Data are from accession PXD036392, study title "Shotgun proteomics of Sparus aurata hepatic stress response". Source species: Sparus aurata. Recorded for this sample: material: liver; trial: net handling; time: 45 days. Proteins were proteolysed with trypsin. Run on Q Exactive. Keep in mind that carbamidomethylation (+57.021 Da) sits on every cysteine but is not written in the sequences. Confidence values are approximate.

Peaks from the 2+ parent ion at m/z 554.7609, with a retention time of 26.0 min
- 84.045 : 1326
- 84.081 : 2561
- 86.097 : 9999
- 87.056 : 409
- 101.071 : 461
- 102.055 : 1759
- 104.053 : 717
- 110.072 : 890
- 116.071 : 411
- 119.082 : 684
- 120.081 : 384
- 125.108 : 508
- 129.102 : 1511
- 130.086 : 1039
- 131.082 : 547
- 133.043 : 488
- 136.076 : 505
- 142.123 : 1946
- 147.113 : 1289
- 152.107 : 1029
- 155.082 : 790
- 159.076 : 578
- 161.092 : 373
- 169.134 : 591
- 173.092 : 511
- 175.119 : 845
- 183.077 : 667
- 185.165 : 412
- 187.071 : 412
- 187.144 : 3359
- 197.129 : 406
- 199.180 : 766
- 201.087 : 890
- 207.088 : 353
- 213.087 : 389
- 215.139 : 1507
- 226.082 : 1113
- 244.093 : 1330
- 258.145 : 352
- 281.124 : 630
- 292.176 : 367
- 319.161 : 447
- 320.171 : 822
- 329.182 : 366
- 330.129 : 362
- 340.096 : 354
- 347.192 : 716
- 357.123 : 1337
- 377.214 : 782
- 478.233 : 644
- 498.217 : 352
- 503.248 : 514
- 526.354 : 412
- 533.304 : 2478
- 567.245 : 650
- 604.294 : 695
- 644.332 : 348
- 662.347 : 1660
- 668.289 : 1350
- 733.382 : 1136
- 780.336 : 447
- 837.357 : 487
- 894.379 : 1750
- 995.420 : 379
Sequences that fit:
- LTGGGGGMMAEK	0.99
Calculated mass: 1107.5053 Da | Precursor mass error: +1.8 ppm | Backbone bonds with an ion: 7 of 11 | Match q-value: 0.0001 | Protein match: Signal recognition particle subunit SRP68 (SRP68, A0A671YGS2) | Position in protein: 233-244 | Precursor neutral mass: 1107.507 Da | Residues whose order the peaks leave open: G5-M8, A10-E11
Ions assigned: immonium E-H2O (84.045), immonium K-NH3 (84.081), immonium L/I (86.097), immonium E (102.055), immonium M (104.053), y1-H2O+ (129.102), y1-NH3+ (130.086), y1+ (147.113), a2+ (187.144), b2-H2O+ (197.129), b2+ (215.139), y2-H2O+ (258.145), b4+ (329.182), y3+ (347.192), y4+ (478.233), y11++ (498.217), y8+ (780.336), y9+ (837.357), y10+ (894.379), y11+ (995.420)
Probable co-eluting peptide: EAEITTM(+15.99)DGK/2 at m/z 555.75, with b2+ (201.087), y3+ (319.161), b3+ (330.129), y5+ (567.245), y6+ (668.289)